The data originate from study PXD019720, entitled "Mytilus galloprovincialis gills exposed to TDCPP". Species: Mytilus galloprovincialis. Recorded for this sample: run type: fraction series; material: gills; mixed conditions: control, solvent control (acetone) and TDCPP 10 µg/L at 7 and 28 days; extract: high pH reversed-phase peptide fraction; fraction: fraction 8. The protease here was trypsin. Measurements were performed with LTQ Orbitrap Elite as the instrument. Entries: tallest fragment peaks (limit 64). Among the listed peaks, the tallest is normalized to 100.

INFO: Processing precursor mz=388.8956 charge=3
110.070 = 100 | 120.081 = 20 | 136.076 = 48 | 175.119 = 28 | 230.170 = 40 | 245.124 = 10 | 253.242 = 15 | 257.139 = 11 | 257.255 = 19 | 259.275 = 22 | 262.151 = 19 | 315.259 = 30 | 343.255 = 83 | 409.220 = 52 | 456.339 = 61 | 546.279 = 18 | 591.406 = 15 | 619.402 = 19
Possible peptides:
1) (tmt)-LLYHFSR [0.98]
Modifications: a TMT 6/10/11-plex tag on the N-terminus | Formula: C53[13C]4H86N13[15N]O12 | Precursor mass error: -0.4 ppm | Measured neutral mass: 1163.665 Da | Order not shown by the fragments: none
Peaks accounted for: immonium H 110.070; immonium F 120.081; immonium Y 136.076; y1 175.119; tag ion 230.170; y2-NH3 245.124; y2 262.151; a1 315.259; b1 343.255; y3 409.220; b2 456.339; y4 546.279; a3 591.406; b3 619.402